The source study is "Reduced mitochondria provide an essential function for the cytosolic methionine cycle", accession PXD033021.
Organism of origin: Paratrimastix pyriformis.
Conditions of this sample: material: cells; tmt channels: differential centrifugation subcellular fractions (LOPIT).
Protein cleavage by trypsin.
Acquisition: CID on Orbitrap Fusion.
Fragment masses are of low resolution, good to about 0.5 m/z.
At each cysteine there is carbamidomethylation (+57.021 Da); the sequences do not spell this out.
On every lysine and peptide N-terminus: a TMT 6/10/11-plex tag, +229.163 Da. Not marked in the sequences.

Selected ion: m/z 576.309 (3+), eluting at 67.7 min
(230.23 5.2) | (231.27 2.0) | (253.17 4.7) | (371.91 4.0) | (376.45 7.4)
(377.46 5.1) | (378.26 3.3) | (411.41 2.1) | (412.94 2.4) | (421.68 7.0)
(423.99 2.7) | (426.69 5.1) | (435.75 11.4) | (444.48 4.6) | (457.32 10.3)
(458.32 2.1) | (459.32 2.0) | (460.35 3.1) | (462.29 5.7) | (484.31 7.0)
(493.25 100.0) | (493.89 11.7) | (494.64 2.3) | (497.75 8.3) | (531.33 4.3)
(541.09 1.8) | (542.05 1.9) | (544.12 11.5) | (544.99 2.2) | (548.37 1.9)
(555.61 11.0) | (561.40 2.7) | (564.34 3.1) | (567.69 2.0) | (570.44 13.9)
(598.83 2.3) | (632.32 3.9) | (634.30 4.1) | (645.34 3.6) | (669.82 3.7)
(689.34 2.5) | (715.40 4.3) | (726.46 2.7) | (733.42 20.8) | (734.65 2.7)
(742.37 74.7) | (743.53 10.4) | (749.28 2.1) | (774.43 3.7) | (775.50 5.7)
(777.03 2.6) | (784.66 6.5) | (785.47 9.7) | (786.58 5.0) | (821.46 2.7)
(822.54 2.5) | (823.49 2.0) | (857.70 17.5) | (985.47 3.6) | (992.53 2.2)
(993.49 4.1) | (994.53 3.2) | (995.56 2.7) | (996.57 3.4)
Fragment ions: 460.35 (y(4)+), 531.33 (y(5)+), 645.34 (y(6)+), 742.37 (y(7)+), 371.91 (y(7)++), 857.70 (y(8)+), 497.75 (y(9)++), 444.48 (b(2)+), 632.32 (b(4)+), 733.42 (b(5)+), 435.75 (b(6)++), 985.47 (b(7)+), 493.25 (b(7)++), 598.83 (b(9)++), 726.46 (b(12)++), 777.03 (b(13)++), 570.44 (parent-H2O+++), 743.53 (y(7)+ 13C)
Candidate peptides:
1) TLMGTHDPNAALTR, probability 99%
Modified residues: only the fixed ones
Calculated mass: 1725.9035 Da
Backbone bonds with an ion: 10 of 13
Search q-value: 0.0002
Source protein: Vacuolar membrane protease (PAPYR_10129, A0ABQ8U994)
Neutral mass: 1725.905 Da